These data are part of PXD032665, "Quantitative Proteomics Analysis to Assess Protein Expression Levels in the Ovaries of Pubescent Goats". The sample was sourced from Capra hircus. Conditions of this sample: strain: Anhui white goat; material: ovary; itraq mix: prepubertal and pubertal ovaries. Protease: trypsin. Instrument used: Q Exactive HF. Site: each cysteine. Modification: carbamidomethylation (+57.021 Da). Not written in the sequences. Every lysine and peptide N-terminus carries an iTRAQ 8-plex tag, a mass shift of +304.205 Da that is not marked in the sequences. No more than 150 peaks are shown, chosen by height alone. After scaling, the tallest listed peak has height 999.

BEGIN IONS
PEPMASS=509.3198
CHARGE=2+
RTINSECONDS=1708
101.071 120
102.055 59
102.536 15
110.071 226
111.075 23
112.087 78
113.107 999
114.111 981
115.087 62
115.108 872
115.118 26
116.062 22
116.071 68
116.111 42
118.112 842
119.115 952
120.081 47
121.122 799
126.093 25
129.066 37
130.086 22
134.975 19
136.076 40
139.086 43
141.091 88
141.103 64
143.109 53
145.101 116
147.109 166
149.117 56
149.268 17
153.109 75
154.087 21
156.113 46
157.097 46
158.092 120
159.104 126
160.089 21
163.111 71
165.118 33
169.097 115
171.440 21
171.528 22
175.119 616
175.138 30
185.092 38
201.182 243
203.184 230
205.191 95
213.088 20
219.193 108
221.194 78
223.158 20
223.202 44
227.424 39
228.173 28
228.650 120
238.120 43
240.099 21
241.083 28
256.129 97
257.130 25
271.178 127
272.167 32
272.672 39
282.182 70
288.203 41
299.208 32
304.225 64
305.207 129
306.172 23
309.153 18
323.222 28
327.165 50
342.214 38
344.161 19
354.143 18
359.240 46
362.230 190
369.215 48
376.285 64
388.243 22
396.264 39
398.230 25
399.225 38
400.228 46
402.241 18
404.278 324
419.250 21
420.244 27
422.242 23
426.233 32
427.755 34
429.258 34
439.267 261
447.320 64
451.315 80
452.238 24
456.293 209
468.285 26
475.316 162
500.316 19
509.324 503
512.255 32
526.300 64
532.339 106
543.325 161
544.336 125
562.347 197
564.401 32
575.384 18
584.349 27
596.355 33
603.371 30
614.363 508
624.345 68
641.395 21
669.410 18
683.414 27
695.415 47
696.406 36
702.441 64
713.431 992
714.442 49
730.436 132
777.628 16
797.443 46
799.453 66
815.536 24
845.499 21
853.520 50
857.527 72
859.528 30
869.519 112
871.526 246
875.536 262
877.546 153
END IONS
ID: VASPALR - 0.98
Mass error: -3.4 ppm
Matched intensity: 60%
Cleavages seen: 6 of 6
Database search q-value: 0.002
Fragment ions:
113.107,reporter
114.111,reporter
119.115,reporter
115.108,reporter
118.112,reporter
121.122,reporter
175.119,y1
614.363,y6
509.324,p^2+
404.278,b1
439.267,y4-NH3
456.293,y4
562.347,b3
475.316,b2
543.325,y5
730.436,b5
271.178,y2-NH3
544.336,b3-H2O
158.092,y1-NH3
228.650,y4^2+
256.129,internal ASP
112.087,immonium R-NH3
282.182,internal PAL
376.285,a1
526.300,y5-NH3
447.320,a2
702.441,a5
327.165,internal ASPA
369.215,internal SPAL
359.240,y3
238.120,internal ASP-H2O
116.111,reporter
288.203,y2
342.214,y3-NH3
596.355,y6-H2O
272.167,y5^2+
115.118,reporter
257.130,internal ASP M+1
641.395,b4-H2O
500.316,p-H2O^2+